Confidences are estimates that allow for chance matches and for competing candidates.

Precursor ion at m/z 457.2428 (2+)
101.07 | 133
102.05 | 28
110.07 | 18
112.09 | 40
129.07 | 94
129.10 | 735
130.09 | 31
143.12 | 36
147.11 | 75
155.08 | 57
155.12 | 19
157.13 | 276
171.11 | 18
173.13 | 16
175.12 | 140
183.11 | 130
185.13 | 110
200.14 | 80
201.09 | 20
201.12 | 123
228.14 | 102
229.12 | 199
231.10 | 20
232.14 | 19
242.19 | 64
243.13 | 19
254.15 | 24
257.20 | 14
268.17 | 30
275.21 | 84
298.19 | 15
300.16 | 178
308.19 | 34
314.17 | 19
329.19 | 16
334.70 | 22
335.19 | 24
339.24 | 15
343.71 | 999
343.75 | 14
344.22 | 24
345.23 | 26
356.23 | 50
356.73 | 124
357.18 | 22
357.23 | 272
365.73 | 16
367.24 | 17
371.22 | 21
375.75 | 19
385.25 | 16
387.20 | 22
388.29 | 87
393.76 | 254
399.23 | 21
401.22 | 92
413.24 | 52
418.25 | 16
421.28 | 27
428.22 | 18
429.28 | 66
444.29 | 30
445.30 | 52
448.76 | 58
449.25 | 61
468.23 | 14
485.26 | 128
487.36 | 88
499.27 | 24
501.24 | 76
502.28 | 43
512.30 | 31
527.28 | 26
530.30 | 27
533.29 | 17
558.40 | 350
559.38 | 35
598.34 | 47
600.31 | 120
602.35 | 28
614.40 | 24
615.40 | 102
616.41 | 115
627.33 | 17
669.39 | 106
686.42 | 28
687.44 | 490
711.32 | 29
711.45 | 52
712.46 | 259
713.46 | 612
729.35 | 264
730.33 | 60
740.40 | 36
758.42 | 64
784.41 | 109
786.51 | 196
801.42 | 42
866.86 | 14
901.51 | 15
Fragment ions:
231.10  y2 +PD
387.20  y3 +R
501.24  y4 +N
600.31  y5 +V
729.35  y6 +E
185.13  b2 +AL
314.17  b3 +E
413.24  b4 +V
527.28  b5 +N
157.13  a2
385.25  a4
102.05  immonium E
112.09  immonium R-NH3
Shortlist:
  ALEVNRPD	about even
Neutral mass: 912.471 Da

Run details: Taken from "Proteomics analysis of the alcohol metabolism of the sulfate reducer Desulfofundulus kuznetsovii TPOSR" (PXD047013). The sample was sourced from Desulfofundulus sp. TPOSR. Proteolysis: trypsin. Fragmentation was carried out by HCD, with Orbitrap Exploris 480 as the instrument.